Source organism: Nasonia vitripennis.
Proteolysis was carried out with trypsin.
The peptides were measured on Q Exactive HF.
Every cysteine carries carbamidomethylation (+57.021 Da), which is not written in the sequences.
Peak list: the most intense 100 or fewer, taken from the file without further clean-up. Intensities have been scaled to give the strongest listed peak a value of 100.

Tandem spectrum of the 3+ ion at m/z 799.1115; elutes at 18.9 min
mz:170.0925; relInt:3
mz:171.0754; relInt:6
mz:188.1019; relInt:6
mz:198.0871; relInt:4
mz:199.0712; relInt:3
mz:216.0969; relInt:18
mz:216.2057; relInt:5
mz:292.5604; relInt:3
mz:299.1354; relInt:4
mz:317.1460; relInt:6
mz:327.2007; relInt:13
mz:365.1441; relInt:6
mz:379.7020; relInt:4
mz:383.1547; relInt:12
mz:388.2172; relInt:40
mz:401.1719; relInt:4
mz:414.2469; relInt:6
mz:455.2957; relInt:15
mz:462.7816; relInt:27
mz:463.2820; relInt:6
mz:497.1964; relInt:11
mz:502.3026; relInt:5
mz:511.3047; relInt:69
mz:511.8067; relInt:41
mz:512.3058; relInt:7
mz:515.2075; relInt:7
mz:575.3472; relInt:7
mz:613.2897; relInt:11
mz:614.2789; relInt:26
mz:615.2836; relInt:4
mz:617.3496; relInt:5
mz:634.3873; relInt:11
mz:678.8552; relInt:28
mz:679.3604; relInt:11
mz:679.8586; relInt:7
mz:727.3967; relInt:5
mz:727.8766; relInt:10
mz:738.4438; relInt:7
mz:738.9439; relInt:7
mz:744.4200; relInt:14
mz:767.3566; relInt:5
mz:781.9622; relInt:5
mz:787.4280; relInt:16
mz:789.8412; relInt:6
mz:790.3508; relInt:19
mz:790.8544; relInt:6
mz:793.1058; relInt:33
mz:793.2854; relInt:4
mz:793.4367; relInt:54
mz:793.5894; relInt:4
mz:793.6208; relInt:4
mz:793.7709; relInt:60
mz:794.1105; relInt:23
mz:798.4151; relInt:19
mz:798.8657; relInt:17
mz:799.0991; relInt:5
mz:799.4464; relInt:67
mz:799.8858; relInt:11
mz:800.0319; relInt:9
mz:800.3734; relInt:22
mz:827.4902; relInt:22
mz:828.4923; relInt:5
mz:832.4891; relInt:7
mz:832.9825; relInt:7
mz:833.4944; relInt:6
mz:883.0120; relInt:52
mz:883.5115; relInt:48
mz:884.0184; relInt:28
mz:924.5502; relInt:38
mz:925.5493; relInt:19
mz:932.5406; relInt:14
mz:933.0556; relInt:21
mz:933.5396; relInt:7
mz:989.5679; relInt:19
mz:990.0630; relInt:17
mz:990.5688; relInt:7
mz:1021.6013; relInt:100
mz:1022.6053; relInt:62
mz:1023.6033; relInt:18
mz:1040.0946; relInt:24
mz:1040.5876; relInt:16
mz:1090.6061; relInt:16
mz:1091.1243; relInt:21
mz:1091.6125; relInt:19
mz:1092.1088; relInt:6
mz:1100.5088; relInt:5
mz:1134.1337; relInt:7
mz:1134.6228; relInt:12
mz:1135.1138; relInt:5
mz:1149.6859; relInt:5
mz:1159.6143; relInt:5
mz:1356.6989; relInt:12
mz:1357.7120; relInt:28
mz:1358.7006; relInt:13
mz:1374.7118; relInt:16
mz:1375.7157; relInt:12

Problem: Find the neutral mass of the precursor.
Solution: M = (m/z − 1.00728) × 3 = 2394.313 Da.

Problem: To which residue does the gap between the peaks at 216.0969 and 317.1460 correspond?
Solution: Gap: 101.0491 | Match: threonine (T) | Residue mass: 101.0477

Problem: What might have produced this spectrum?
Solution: QSTTNVTTSPTKKPPPITKPGSK (confidence 99%)

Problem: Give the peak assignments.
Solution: y10 at 1021.6013, y10 2+ at 511.3047, y10 isotope at 1022.6053, p-NH3 3+ isotope at 793.7709, p-NH3 3+ at 793.4367, y17 2+ at 883.0120, y17 2+ isotope at 883.5115, y10 2+ isotope at 511.8067, y4 at 388.2172, y9 at 924.5502, p-H2O 3+ at 793.1058, b13-NH3 at 1357.7120, y17 2+ 2nd isotope at 884.0184, b13-H2O 2+ at 678.8552, y9 2+ at 462.7816, b6-NH3 at 614.2789, y20 2+ at 1040.0946, p-NH3 3+ 2nd isotope at 794.1105, y8 at 827.4902, y9 isotope at 925.5493, y19 2+ at 989.5679, b2 at 216.0969, y10 2nd isotope at 1023.6033, y19 2+ isotope at 990.0630, y21 2+ at 1090.6061, y20 2+ isotope at 1040.5876, b13 at 1374.7118, PTKK internal at 455.2957, y18 2+ at 932.5406, PTK internal at 327.2007, b13 isotope at 1375.7157, b13-H2O at 1356.6989, PPPITK internal at 634.3873, b13-H2O 2+ isotope at 679.3604, b6-H2O at 613.2897, b14-NH3 2+ at 727.8766, y10 2+ 2nd isotope at 512.3058, y14 2+ isotope at 738.9439, y22 2+ at 1134.1337, y11 2+ at 575.3472, y14 2+ at 738.4438, y16 2+ at 832.4891, b13-H2O 2+ 2nd isotope at 679.8586, y19 2+ 2nd isotope at 990.5688, b5-NH3 at 515.2075, a2 at 188.1019, b3 at 317.1460, y9 2+ isotope at 463.2820, y8 2+ at 414.2469, y11 at 1149.6859, y6 at 617.3496, y8 isotope at 828.4923, y15 2+ at 781.9622, y10-H2O 2+ at 502.3026, b14-H2O 2+ at 727.3967, b11-H2O at 1100.5088, b3-H2O at 299.1354, b6-NH3 isotope at 615.2836, b2-H2O at 198.0871, b4-NH3 at 401.1719, b2-NH3 at 199.0712

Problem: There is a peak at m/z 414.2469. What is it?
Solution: m/z 414.2469 is y8 2+: the last 8 residues (PITKPGSK), charge 2+.

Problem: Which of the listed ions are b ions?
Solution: b2, b3 and b13.

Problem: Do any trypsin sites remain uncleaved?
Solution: The chain stayed uncut after K12, which makes 1.